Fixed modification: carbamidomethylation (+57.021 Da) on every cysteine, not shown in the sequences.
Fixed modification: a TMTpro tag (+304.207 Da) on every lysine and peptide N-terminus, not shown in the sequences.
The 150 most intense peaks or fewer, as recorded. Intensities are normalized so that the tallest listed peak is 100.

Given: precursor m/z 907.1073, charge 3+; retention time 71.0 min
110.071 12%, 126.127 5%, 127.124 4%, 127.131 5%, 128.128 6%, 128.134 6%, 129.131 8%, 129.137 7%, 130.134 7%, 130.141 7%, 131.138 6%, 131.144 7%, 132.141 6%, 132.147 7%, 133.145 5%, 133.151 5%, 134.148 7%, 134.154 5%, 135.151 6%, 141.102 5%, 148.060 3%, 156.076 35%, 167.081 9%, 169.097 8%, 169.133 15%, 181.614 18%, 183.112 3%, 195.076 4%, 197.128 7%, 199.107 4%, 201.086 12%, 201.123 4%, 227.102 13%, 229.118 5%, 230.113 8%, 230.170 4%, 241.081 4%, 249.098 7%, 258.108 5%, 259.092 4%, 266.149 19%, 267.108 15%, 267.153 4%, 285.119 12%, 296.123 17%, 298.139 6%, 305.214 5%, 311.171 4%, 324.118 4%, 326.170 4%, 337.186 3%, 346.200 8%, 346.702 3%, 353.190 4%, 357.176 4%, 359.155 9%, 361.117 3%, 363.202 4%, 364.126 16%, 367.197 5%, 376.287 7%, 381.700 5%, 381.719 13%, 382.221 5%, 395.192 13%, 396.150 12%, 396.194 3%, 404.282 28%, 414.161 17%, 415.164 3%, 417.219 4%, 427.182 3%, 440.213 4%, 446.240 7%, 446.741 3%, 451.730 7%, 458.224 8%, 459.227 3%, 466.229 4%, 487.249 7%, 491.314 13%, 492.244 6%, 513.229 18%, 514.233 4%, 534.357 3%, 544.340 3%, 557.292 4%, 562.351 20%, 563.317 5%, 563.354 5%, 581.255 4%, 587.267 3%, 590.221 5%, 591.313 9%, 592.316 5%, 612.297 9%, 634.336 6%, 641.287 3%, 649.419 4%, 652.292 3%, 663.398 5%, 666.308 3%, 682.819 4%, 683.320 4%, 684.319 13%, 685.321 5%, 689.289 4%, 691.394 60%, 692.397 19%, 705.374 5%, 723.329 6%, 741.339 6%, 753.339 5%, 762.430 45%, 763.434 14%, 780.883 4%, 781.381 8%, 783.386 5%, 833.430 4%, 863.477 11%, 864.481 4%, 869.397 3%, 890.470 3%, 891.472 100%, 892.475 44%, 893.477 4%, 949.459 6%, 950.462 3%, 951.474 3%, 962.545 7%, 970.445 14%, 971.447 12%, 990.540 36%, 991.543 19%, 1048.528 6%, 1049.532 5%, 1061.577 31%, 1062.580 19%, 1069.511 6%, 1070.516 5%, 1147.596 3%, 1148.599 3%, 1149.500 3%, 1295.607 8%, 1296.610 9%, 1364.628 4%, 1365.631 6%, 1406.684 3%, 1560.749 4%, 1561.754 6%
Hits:
1) VSAEAEVAPVS(ph)PEVTQEVVEEH, 99%
Elemental formula: C108[13C]7H185N26[15N]2O45P; Calculated mass: 2718.2962 Da; Error: +1.4 ppm; Explained intensity: 76%; Cleavages seen: 18 of 21; Source protein: Microtubule-associated protein 1B (MAP1B, P46821); Residues: 1288-1309; Taxon: Homo sapiens; Neutral mass: 2718.300 Da
What each peak is:
110.071 Imm-H
126.127 reporter ion
127.124 reporter ion
127.131 reporter ion
128.128 reporter ion
128.134 reporter ion
129.131 reporter ion
129.137 reporter ion
130.134 reporter ion
130.141 reporter ion
131.138 reporter ion
131.144 reporter ion
132.141 reporter ion
132.147 reporter ion
133.145 reporter ion
133.151 reporter ion
134.148 reporter ion
134.154 reporter ion
135.151 reporter ion
141.102 int. AP-28
156.076 y1
169.097 int. AP
169.133 int. PV-28
183.112 int. VT-18
197.128 int. PV
199.107 int. PE-28
201.086 int. AE
201.123 int. VT
227.102 int. PE
229.118 int. EV
230.113 int. TQ
241.081 int. EE-18
258.108 int. QE
259.092 int. EE
267.108 y2-18
285.119 y2
305.214 tag ion
326.170 int. PEV
357.176 int. QEV
359.155 int. TQE
364.126 int. PVS(ph)
376.287 a1
396.150 y3-18
404.282 b1
414.161 y3
415.164 y3 M+1
458.224 int. EVTQ
459.227 int. EVTQ M+1
491.314 b2
513.229 y4
514.233 y4 M+1
534.357 a3
544.340 b3-18
562.351 b3
563.354 b3 M+1
590.221 int. PVS(ph)PE
612.297 y5
663.398 a4
682.819 y12-98^2+
683.320 y12-98^2+ M+1
684.319 int. PEVTQE
685.321 int. PEVTQE M+1
689.289 int. PVS(ph)PEV
691.394 b4
692.397 b4 M+1
723.329 y6-18
741.339 y6
762.430 b5
763.434 b5 M+1
780.883 y14-98^2+
863.477 a6
864.481 a6 M+1
869.397 y7
891.472 b6
892.475 b6 M+1
893.477 b6 M+2
962.545 a7
970.445 y8
971.447 y8 M+1
990.540 b7
991.543 b7 M+1
1061.577 b8
1062.580 b8 M+1
1069.511 y9
1070.516 y9 M+1
1149.500 y21-18^2+
1295.607 y11
1296.610 y11 M+1
1364.628 y12-98
1365.631 y12-98 M+1
1406.684 b11-18
1560.749 y14-98
1561.754 y14-98 M+1

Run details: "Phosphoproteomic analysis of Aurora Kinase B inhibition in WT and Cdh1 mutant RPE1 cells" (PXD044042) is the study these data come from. Source organism: Homo sapiens. Conditions of this sample: strain: RPE1; material: cells; tmt mix: wild type and Cdh1 mutant, barasertib and untreated. enzyme=trypsin. Recorded with HCD fragmentation (instrument: Orbitrap Eclipse).